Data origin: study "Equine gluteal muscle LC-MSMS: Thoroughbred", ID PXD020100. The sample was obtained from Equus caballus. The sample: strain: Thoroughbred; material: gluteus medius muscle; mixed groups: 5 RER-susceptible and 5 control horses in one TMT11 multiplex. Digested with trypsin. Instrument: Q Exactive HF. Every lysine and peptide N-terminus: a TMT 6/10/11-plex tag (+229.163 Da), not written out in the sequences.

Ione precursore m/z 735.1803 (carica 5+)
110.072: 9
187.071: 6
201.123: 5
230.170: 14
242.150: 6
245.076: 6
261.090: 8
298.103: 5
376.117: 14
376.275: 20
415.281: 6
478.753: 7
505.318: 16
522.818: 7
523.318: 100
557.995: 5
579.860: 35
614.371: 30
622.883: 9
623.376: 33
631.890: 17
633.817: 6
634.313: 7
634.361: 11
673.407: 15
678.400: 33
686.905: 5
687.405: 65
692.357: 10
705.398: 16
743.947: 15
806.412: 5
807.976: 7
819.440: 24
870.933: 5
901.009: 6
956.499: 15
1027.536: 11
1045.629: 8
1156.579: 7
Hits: {"KLETDISQLQGEMEDIVQEAHNAEEK": "99%"}
Modifications: only the fixed ones; Calculated mass: 3670.8969 Da; Matched intensity: 90%; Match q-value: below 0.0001; From protein: Myosin-1 (MYH1, Q8MJV0); Location: 1732-1757; Taxon: Equus caballus; Observed mass: 3670.865 Da; Order not fixed by the main ion series: K1-E3, T4-D5, G11-E12, D15-I16, V17-Q18
Assignments: 523.318 = b5²⁺, 687.405 = b8²⁺, 579.860 = b6²⁺, 678.400 = b8-H2O²⁺, 623.376 = b7²⁺, 614.371 = b7-H2O²⁺, 819.440 = y5, 376.275 = y1, 705.398 = y4, 505.318 = y2, 956.499 = y6, 743.947 = b9²⁺, 376.117 = int MED, 230.170 = whole tag, 634.361 = y3, 1027.536 = y7, 692.357 = y10²⁺, 110.072 = Imm-H, 1045.629 = b5, 261.090 = int EM, 634.313 = y9-NH3²⁺, 478.753 = y6²⁺, 1156.579 = y8, 807.976 = b10²⁺, 245.076 = int ED, 187.071 = int GE, 633.817 = y9-H2O²⁺, 242.150 = int QL, 901.009 = b12²⁺, 415.281 = b3²⁺, 201.123 = int IS, 806.412 = y12²⁺, 870.933 = y13²⁺